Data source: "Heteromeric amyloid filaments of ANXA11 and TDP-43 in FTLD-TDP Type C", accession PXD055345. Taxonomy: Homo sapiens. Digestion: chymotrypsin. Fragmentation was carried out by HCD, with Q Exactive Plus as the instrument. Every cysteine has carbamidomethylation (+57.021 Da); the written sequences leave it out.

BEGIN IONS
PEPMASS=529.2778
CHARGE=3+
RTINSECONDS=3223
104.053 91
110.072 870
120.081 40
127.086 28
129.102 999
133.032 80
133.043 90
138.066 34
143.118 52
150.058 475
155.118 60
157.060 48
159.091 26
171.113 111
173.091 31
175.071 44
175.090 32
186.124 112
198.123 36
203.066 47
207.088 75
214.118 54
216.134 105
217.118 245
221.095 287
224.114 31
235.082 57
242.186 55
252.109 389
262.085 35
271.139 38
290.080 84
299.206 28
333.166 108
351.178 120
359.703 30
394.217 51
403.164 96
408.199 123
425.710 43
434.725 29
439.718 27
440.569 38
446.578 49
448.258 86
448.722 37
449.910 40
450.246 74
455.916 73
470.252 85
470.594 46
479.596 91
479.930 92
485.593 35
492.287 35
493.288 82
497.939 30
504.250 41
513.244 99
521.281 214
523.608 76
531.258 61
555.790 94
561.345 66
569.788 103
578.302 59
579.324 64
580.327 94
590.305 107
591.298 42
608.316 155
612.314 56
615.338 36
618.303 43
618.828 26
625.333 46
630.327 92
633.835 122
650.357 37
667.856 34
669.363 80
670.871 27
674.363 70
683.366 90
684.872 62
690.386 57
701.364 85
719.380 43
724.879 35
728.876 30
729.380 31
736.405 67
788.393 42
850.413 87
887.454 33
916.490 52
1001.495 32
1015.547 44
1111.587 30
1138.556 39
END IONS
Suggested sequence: HNVGLSKCEIKVAM (confidence 99%)
Theoretical neutral mass: 1584.8116 Da
Share of listed intensity explained: 58%
Cleavages seen: 13 of 13
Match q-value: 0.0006
Protein match: Heterogeneous nuclear ribonucleoprotein D0 (HNRNPD, Q14103)
Position in protein: 245-258
Species: Homo sapiens
Observed mass: 1584.812 Da
Matched peaks: 150.06 y1; 221.10 y2; 448.26 y4; 561.35 y5; 690.39 y6; 850.41 y7; 425.71 y7++; 667.86 y12++; 724.88 y13++; 252.11 b2; 351.18 b3; 408.20 b4; 521.28 b5; 608.32 b6; 736.41 b7; 448.72 b8++; 513.24 b9++; 1138.56 b10; 569.79 b10++; 633.84 b11++; 683.37 b12++; 235.08 b2-NH3; 333.17 b3-H2O; 504.25 b5-NH3; 590.31 b6-H2O; 719.38 b7-NH3; 359.70 b7-H2O++; 439.72 b8-H2O++; 674.36 b12-H2O++; 224.11 a2; 493.29 a5; 523.61 precursor-NH3+++; 143.12 internal GL-CO; 171.11 internal GL; 186.12 internal NV-CO; 198.12 internal SK-H2O; 214.12 internal NV; 216.13 internal SK; 242.19 internal IK; 262.09 internal CE-CO; 271.14 internal NVG; 290.08 internal CE; 299.21 internal KVA; 403.16 internal CEI; 531.26 internal KCEI; 104.05 Imm-M; 110.07 Imm-H; 133.04 Imm-C(cam)